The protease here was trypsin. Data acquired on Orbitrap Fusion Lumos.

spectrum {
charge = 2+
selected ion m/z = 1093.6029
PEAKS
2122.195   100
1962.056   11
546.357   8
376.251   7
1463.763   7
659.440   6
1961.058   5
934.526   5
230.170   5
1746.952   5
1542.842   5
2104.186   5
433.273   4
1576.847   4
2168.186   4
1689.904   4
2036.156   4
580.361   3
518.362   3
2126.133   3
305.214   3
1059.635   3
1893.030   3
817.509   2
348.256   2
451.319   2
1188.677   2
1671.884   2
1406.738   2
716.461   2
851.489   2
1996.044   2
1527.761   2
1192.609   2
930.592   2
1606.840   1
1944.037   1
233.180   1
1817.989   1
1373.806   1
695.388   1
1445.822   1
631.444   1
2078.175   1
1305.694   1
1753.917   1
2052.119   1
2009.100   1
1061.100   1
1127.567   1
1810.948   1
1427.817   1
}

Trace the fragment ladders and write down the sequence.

In neutral form, the 2+ precursor at m/z 1093.6029 has a mass of 2185.191 Da.

Start at 19.018 (water plus a proton) and follow the y series from the C-terminus:
y1 451.319: +432.301 = K(+304.21)
y2 580.361: +129.042 = E
y3 695.388: +115.027 = D
y4 851.489: +156.101 = R
y6 1127.567: +276.078 = a gap that fits E + M(+15.99) (order open)
y 1527.761: +400.194 = an unresolved gap
y 1753.917: +226.156 = tentatively L/I + L/I
y 1810.948: +57.031 = G
End of the y ladder to MH+: 375.25 = A with the terminal +304.21

The b ions, taken from the N-terminus, build up from a proton (1.007):
b1 376.251: +375.244 = A with the terminal +304.21
b2 433.273: +57.022 = G
b3 546.357: +113.084 = L/I
b4 659.440: +113.083 = L/I
b5 716.461: +57.021 = G
b6 817.509: +101.048 = T
b7 930.592: +113.083 = L/I
b8 1059.635: +129.043 = E
b9 1188.677: +129.042 = E
b 1606.840: +418.163 = an unresolved gap
Beyond the last b ion, up to the whole peptide (MH+, less water): 561.35 = a gap that fits E + K(+304.21) (order open)

Across the two ladders, b 1188.677 to the complement of y 851.489: 147.04 = M(+15.99)

The spectrum is assigned to [+304.2071]-AGLLGTLEEM[+15.9949]RDEK[+304.2071], calculated mass 2185.191 Da. The ladders do not distinguish L from I.

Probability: 99%
Annotation:
* 546.357 = b3
* 376.251 = b1
* 1463.763 = y10-64
* 659.440 = b4
* 934.526 = y5-64
* 1746.952 = y13-64
* 1542.842 = b12-64
* 433.273 = b2
* 1576.847 = y11-64
* 580.361 = y2
* 518.362 = a3
* 305.214 = whole tag
* 1059.635 = b8
* 817.509 = b6
* 348.256 = a1
* 451.319 = y1
* 1188.677 = b9
* 1671.884 = b13-64
* 1406.738 = y9-64
* 716.461 = b5
* 851.489 = y4
* 1527.761 = y10
* 1192.609 = y7-64
* 930.592 = b7
* 1606.840 = b12
* 695.388 = y3
* 631.444 = a4
* 1305.694 = y8-64
* 1753.917 = y12
* 1127.567 = y6
* 1810.948 = y13
* 1427.817 = b11-64